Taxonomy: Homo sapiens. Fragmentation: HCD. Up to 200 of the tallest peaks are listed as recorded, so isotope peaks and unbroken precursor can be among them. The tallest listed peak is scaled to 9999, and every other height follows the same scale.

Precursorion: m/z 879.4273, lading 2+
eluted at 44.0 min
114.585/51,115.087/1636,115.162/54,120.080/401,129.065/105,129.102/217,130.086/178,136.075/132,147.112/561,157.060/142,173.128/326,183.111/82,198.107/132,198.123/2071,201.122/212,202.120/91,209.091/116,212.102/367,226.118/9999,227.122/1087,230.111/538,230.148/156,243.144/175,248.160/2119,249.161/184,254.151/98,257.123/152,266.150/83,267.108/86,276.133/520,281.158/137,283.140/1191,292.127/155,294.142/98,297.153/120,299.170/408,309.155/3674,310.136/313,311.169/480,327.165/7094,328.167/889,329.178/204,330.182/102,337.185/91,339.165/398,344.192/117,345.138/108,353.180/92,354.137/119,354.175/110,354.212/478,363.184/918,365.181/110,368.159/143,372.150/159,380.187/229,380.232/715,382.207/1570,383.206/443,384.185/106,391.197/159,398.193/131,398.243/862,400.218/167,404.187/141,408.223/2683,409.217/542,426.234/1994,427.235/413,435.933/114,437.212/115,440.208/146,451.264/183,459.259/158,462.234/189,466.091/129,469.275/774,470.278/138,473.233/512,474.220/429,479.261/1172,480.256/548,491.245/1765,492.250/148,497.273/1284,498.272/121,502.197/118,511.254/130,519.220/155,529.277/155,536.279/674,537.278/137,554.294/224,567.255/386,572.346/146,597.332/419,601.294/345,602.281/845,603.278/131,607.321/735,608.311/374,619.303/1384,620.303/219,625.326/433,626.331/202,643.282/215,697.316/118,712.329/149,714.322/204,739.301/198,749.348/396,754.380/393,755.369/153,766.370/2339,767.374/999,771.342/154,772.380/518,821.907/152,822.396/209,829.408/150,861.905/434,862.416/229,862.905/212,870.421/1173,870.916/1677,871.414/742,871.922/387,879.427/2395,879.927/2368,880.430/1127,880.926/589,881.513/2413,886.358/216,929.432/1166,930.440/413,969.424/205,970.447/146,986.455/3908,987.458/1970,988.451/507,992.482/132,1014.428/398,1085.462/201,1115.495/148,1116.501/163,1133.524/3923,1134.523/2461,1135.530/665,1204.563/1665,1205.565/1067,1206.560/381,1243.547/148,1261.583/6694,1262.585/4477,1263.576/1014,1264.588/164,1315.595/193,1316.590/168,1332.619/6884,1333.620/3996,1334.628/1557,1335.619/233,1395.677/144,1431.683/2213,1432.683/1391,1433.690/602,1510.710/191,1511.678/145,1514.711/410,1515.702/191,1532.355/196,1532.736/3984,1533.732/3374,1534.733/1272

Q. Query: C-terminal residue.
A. K (lysine).

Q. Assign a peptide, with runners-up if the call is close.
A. PQTVAGAFGYFQQDTK, very strong

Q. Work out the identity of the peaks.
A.
| m/z | ion |
|---|---|
| 120.080 | immonium F |
| 129.065 | internal AG |
| 129.102 | y1-H2O |
| 130.086 | y1-NH3 |
| 136.075 | immonium Y |
| 147.112 | y1 |
| 173.128 | internal TV-CO |
| 183.111 | internal TV-H2O |
| 198.123 | a2 |
| 201.122 | internal TV |
| 202.120 | internal QT-CO |
| 209.091 | b2-NH3 |
| 212.102 | internal QT-H2O |
| 226.118 | b2 |
| 227.122 | b2 isotope |
| 230.111 | internal QT |
| 230.148 | y2-H2O |
| 248.160 | y2 |
| 249.161 | y2 isotope |
| 257.123 | internal QQ |
| 276.133 | internal FQ |
| 299.170 | a3 |
| 309.155 | b3-H2O |
| 310.136 | b3-NH3 |
| 327.165 | b3 |
| 328.167 | b3 isotope |
| 345.138 | internal QDT |
| 363.184 | y3 |
| 368.159 | internal FGY |
| 372.150 | internal QQD |
| 400.218 | internal QTVA |
| 408.223 | b4-H2O |
| 426.234 | b4 |
| 427.235 | b4 isotope |
| 469.275 | a5 |
| 470.278 | a5 isotope |
| 473.233 | y4-H2O |
| 474.220 | y4-NH3 |
| 479.261 | b5-H2O |
| 491.245 | y4 |
| 492.250 | y4 isotope |
| 497.273 | b5 |
| 498.272 | b5 isotope |
| 519.220 | internal FQQD |
| 536.279 | b6-H2O |
| 537.278 | b6-H2O isotope |
| 554.294 | b6 |
| 567.255 | internal YFQQ |
| 597.332 | a7 |
| 601.294 | y5-H2O |
| 602.281 | y5-NH3 |
| 607.321 | b7-H2O |
| 619.303 | y5 |
| 620.303 | y5 isotope |
| 625.326 | b7 |
| 626.331 | b7 isotope |
| 749.348 | y6-NH3 |
| 754.380 | b8-H2O |
| 755.369 | b8-NH3 |
| 766.370 | y6 |
| 767.374 | y6 isotope |
| 870.421 | p-H2O++ |
| 870.916 | p-NH3++ |
| 871.414 | p-NH3++ isotope |
| 871.922 | p-NH3++ 2nd isotope |
| 879.427 | p++ |
| 879.927 | p++ isotope |
| 880.430 | p++ 2nd isotope |
| 880.926 | p++ 3rd isotope |
| 929.432 | y7 |
| 930.440 | y7 isotope |
| 969.424 | y8-NH3 |
| 986.455 | y8 |
| 987.458 | y8 isotope |
| 992.482 | b10 |
| 1116.501 | y9-NH3 |
| 1133.524 | y9 |
| 1134.523 | y9 isotope |
| 1135.530 | y9 2nd isotope |
| 1204.563 | y10 |
| 1205.565 | y10 isotope |
| 1206.560 | y10 2nd isotope |
| 1261.583 | y11 |
| 1262.585 | y11 isotope |
| 1315.595 | y12-NH3 |
| 1316.590 | y12-NH3 isotope |
| 1332.619 | y12 |
| 1333.620 | y12 isotope |
| 1334.628 | y12 2nd isotope |
| 1395.677 | b13 |
| 1431.683 | y13 |
| 1432.683 | y13 isotope |
| 1433.690 | y13 2nd isotope |
| 1514.711 | y14-H2O |
| 1515.702 | y14-H2O isotope |
| 1532.736 | y14 |
| 1533.732 | y14 isotope |
| 1534.733 | y14 2nd isotope |